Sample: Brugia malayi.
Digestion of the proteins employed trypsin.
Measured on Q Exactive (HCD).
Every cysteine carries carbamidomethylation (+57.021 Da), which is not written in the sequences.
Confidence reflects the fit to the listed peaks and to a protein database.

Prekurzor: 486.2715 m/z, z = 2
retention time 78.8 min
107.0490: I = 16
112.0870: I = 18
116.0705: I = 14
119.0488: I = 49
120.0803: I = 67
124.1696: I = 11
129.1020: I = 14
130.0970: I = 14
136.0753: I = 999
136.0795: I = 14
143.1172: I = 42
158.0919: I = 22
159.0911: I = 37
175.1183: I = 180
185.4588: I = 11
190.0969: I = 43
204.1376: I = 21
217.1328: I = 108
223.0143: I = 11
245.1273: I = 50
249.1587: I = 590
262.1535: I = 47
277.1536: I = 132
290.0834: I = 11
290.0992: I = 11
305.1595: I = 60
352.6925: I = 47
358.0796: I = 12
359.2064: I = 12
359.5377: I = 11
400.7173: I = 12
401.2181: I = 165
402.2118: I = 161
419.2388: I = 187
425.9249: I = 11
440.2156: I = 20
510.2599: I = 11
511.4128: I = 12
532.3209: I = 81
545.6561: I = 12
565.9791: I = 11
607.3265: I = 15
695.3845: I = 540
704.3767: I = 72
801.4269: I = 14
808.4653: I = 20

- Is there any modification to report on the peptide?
  None.

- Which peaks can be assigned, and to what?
    112.0870 Imm-R-NH3
  120.0803 Imm-F
  136.0753 Imm-Y
  158.0919 y1-NH3
  175.1183 y1
  217.1328 int PF-CO
  245.1273 int PF
  249.1587 a2
  277.1536 b2
  305.1595 y2-NH3
  402.2118 y3-NH3
  419.2388 y3
  440.2156 b3
  532.3209 y4
  695.3845 y5
  808.4653 y6

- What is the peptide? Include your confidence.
  YIYIPFR
Match confidence: probable

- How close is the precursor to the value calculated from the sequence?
  The theoretical value, m/z 486.2711, yields a relative error of +0.8 ppm.

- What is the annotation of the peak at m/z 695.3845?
  m/z 695.3845 is y5: the last 5 residues (YIPFR), charge 1+.

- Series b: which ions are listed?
  b2 and b3.

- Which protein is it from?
  Bm5388, isoform a (Bm1_36960, A0A0K0JIQ0), residues 132 to 138 (not unique: other genes encoding it, 1).